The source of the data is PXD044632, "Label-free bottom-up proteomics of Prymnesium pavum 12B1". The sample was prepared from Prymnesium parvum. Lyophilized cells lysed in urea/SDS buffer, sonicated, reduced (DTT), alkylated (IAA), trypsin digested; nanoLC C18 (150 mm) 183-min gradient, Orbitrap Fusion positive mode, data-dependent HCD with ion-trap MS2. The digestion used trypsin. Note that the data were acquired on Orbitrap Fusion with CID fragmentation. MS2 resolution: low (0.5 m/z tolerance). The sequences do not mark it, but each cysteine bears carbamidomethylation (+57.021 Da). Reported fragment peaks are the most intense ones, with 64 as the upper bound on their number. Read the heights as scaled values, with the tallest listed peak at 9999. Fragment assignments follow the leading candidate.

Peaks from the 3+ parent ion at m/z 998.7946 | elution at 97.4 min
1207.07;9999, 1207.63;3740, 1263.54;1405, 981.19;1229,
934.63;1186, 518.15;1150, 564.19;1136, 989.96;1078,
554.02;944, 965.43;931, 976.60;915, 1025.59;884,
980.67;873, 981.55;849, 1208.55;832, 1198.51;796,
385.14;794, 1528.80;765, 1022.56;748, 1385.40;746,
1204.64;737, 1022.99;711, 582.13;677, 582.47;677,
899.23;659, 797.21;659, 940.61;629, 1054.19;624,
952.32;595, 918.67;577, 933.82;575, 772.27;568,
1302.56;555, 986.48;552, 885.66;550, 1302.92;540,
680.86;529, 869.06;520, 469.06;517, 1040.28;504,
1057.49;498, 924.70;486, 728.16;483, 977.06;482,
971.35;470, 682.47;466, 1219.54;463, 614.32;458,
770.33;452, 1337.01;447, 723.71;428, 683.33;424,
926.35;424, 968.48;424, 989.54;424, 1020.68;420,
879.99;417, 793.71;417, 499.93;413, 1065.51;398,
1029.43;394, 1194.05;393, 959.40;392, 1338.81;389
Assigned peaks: y23(2+) = 1207.07 | y24(2+) = 1263.54 | b5-18 = 564.19 | y18(2+) = 965.43 | b19-18(2+) = 976.60 | y9 = 1025.59 | y3 = 385.14 | y14 = 1528.80 | b5 = 582.13 | b9 = 952.32 | b4 = 469.06 | y20(2+) = 1057.49 | y6 = 682.47 | b12-18 = 1219.54 | b10 = 1065.51
Best match: SSM[+15.9949]M[+15.9949]IPSDALGDTKGNGCDDIDALILPR, probability 90%
Precursor error: -5.4 ppm; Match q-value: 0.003